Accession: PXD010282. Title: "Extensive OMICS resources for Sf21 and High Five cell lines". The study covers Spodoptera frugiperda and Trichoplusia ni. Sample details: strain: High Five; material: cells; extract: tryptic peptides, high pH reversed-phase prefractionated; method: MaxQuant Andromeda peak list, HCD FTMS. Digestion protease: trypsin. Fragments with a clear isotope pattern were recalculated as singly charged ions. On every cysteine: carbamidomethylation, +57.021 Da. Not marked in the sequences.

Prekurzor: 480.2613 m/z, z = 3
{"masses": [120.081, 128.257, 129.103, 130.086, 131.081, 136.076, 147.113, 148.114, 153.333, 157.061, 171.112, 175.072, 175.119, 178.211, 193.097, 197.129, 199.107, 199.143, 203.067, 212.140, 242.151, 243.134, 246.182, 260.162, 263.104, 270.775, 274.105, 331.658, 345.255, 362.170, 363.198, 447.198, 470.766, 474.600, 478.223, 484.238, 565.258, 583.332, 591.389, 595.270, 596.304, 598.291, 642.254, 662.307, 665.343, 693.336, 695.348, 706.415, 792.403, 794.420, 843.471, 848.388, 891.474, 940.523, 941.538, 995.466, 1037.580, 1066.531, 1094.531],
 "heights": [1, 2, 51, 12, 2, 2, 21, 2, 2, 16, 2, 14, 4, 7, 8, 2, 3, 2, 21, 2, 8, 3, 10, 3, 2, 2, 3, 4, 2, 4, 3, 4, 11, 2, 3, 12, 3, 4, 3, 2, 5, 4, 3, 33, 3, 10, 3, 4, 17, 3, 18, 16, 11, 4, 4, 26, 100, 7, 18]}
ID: SN[Deamidated]AKPPHDFVVVK - very strong, 98%
Modified residues: deamidation on N2; Chemical formula: C66H103N17O19; Theoretical neutral mass: 1437.7616 Da; Precursor error: +0.3 ppm; Cleavages seen: 11 of 12; Taxon: Trichoplusia ni; Observed mass: 1437.762 Da; Order not shown by the fragments: S1-N2
Fragment annotation: imm. F at 120.081 | y_1-H2O at 129.103 | y_1-NH3 at 130.086 | y_1 at 147.113 | a_2 at 175.072 | internal-VV at 199.143 | b_2 at 203.067 | y_2 at 246.182 | internal-DF at 263.104 | b_3 at 274.105 | y_3 at 345.255 | internal-DFV at 362.170 | internal-PPHD at 447.198 | y_8++ at 470.766 | y_10++ at 583.332 | y_5 at 591.389 | b_6 at 596.304 | internal-PPHDFV at 693.336 | internal-PHDFVV at 695.348 | y_6 at 706.415 | y_7 at 843.471 | b_8 at 848.388 | y_8 at 940.523 | b_9 at 995.466 | y_9 at 1037.580 | a_10 at 1066.531 | b_10 at 1094.531